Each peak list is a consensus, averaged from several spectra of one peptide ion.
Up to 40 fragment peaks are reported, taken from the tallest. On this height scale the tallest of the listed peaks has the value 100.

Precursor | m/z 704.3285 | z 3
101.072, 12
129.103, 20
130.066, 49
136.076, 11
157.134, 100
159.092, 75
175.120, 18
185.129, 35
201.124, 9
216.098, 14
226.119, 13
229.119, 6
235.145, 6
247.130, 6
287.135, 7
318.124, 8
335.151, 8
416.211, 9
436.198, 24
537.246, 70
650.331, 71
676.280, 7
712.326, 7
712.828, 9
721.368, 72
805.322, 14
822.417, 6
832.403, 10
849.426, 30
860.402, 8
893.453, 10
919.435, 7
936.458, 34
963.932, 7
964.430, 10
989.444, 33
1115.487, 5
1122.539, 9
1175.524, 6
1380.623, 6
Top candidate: AISSDKEEEWSQALTTC[+57.0215]R (prob. 0.99)
Modified residues: carbamidomethylation on C17; Chemical formula: C87H139N25O34S; Bond coverage: 12 of 17; Order taken from the database: A1-I2, S3-E7
Labelled peaks:
- 157.134: a2
- 159.092: imm(W)
- 721.368: y6
- 650.331: y5
- 537.246: y4
- 185.129: b2
- 936.458: y8
- 989.444: b9
- 849.426: y7
- 436.198: y3
- 175.120: y1
- 216.098: int(SQ)
- 101.072: imm(Q)
- 832.403: y7-NH3
- 964.430: y16^2+i
- 201.124: int(IS)
- 1122.539: y9
- 416.211: y7-H2O^2
- 318.124: y2-NH3
- 860.402: b8
- 335.151: y2
- 963.932: y16^2
- 287.135: int(SQA)
- 919.435: y8-NH3
- 1380.623: y11
- 1175.524: b10

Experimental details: Biological source: Escherichia coli. Frag. method: HCD.